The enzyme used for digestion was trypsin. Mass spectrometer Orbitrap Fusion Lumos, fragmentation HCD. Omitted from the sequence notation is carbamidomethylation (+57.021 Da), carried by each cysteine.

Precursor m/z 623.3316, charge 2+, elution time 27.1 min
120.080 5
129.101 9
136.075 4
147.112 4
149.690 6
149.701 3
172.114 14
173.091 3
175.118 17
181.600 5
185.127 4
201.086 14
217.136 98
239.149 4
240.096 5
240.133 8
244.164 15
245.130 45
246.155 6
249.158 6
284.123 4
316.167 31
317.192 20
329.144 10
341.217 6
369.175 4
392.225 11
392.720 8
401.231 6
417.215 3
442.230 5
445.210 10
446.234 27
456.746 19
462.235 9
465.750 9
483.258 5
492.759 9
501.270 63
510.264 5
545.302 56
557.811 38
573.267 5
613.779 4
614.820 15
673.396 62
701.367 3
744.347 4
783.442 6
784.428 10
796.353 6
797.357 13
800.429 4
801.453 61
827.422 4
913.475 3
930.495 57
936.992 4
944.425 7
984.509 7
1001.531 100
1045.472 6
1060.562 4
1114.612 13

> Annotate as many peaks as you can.
173.091 internal-AE-CO, 175.118 y1, 185.127 internal-LA, 201.086 internal-AE, 217.136 a2, 245.130 b2, 246.155 y2, 316.167 b3, 317.192 y3, 329.144 internal-AEQ, 392.225 y7-H2O^2+, 392.720 y7-NH3^2+, 401.231 y7^2+, 417.215 a4, 442.230 internal-LAEQ, 445.210 b4, 446.234 y4, 456.746 y8-H2O^2+, 465.750 y8^2+, 492.759 y9-NH3^2+, 501.270 y9^2+, 545.302 y5, 557.811 y10^2+, 573.267 b5, 614.820 p-NH3^2+, 673.396 y6, 701.367 b6, 783.442 y7-H2O, 784.428 y7-NH3, 800.429 b7, 801.453 y7, 913.475 y8-NH3, 930.495 y8, 984.509 y9-NH3, 1001.531 y9, 1114.612 y10

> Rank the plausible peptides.
1. MLAEQKVEAAR, probability 99%

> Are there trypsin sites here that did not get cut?
missed=1; after K6.

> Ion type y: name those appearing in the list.
y1, y2, y3, y4, y5, y6, y7, y8, y9 and y10.

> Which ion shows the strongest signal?
m/z 1001.531 is labelled y9, which refers to the last 9 residues (AEQKVEAAR), charge 1+.

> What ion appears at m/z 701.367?
At m/z 701.367 the ion is b6, which denotes the first 6 residues (MLAEQK), charge 1+.